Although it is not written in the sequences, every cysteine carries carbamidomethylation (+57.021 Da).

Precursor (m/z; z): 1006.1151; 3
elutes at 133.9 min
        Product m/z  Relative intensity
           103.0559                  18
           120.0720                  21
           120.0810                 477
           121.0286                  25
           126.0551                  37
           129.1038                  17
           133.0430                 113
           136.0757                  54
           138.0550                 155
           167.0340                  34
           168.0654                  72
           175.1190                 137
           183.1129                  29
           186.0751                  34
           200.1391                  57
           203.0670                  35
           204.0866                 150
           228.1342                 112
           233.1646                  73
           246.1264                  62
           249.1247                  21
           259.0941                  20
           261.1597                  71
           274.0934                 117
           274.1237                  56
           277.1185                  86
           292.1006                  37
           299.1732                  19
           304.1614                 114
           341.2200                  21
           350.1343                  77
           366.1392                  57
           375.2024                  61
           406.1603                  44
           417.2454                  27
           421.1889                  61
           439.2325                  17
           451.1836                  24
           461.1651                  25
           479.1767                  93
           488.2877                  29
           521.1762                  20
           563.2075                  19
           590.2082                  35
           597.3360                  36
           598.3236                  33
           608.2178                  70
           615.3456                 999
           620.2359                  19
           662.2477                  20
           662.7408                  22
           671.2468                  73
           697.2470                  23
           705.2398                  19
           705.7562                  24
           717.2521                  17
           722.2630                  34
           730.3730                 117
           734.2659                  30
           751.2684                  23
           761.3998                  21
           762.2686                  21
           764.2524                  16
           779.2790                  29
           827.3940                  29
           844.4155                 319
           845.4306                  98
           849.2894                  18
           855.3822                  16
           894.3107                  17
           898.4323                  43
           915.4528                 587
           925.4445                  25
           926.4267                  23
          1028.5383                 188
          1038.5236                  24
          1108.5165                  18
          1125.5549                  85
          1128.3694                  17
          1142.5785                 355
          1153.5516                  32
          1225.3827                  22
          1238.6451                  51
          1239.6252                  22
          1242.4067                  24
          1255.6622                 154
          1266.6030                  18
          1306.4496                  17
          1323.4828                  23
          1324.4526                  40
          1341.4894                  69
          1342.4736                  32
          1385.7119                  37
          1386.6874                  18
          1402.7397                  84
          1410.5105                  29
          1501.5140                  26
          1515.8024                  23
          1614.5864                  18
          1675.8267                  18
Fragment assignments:
imm F	120.0810
imm C(cam)	133.0430
y(1)+	175.1190
internal-LN-CO	200.1391
b(2)+	203.0670
internal-LN	228.1342
internal-LF-CO	233.1646
internal-CL-CO	246.1264
internal-FE-CO	249.1247
internal-EE	259.0941
internal-LF	261.1597
internal-CL	274.1237
internal-FE	277.1185
y(5)-H2O++	299.1732
y(2)+	304.1614
internal-LNL	341.2200
b(3)+	350.1343
internal-FLN	375.2024
internal-FEE	406.1603
y(3)+	417.2454
internal-CLF	421.1889
a(4)+	451.1836
b(4)-H2O+	461.1651
b(4)+	479.1767
internal-LFLN	488.2877
b(5)-H2O+	590.2082
y(5)-H2O+	597.3360
y(5)-NH3+	598.3236
b(5)+	608.2178
y(5)+	615.3456
b(6)-NH3+	705.2398
b(6)+	722.2630
y(6)+	730.3730
b(7)+	779.2790
y(7)-NH3+	827.3940
y(7)+	844.4155
b(8)-NH3+	849.2894
y(8)-NH3+	898.4323
y(8)+	915.4528
y(9)+	1028.5383
y(10)-NH3+	1125.5549
b(10)+	1128.3694
y(10)+	1142.5785
b(11)-NH3+	1225.3827
y(11)-NH3+	1238.6451
y(11)+	1255.6622
b(12)-H2O+	1323.4828
b(12)-NH3+	1324.4526
b(12)+	1341.4894
y(12)-NH3+	1385.7119
y(12)+	1402.7397
b(13)+	1501.5140
y(13)+	1515.8024
Putative IDs:
- SDFEENGSM(ox)DNVCLFLNLANDPTIER [secure]
Theoretical neutral mass: 3015.3226 Da; Cleavages seen: 20 of 25; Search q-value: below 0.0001; Precursor neutral mass: 3015.323 Da; Order not shown by the fragments: S1-D2, S8-D10, N11-V12, P22-T23

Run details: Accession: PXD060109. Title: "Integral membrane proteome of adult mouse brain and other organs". Biological source: Mus musculus. The protease used was trypsin.